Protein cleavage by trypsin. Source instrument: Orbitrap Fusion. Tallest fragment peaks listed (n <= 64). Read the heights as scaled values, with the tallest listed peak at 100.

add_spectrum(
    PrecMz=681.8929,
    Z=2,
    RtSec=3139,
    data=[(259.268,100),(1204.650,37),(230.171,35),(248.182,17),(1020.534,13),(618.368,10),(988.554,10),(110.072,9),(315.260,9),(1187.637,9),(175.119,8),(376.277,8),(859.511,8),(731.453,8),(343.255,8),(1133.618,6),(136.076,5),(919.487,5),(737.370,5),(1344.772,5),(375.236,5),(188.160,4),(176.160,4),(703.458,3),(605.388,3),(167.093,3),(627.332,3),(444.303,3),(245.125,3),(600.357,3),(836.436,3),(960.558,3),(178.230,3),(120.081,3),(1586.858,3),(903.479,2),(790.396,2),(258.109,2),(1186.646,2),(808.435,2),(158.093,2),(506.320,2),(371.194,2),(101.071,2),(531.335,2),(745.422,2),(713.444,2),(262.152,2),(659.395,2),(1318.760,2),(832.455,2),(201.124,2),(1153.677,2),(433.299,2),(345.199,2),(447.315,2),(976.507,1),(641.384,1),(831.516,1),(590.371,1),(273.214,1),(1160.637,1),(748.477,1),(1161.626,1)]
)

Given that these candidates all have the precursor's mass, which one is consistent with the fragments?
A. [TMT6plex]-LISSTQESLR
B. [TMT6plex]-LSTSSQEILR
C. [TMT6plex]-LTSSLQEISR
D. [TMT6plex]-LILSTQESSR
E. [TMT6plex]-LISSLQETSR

C = [TMT6plex]-LTSSLQEISR. Matched ions (b and y): 7 for A, 7 for B, 14 for C, 4 for D and 4 for E.

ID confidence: very strong
Annotation: 101.07 -> immonium Q, 158.09 -> y1-NH3, 175.12 -> y1, 230.17 -> intact tag, 245.13 -> y2-NH3, 262.15 -> y2, 315.26 -> a1, 343.26 -> b1, 371.19 -> internal LQE, 375.24 -> y3, 444.30 -> b2, 531.34 -> b3, 590.37 -> a4, 600.36 -> b4-H2O, 618.37 -> b4, 703.46 -> a5, 713.44 -> b5-H2O, 731.45 -> b5, 745.42 -> y6, 831.52 -> a6, 832.46 -> y7, 859.51 -> b6, 919.49 -> y8, 960.56 -> a7, 988.55 -> b7, 1020.53 -> y9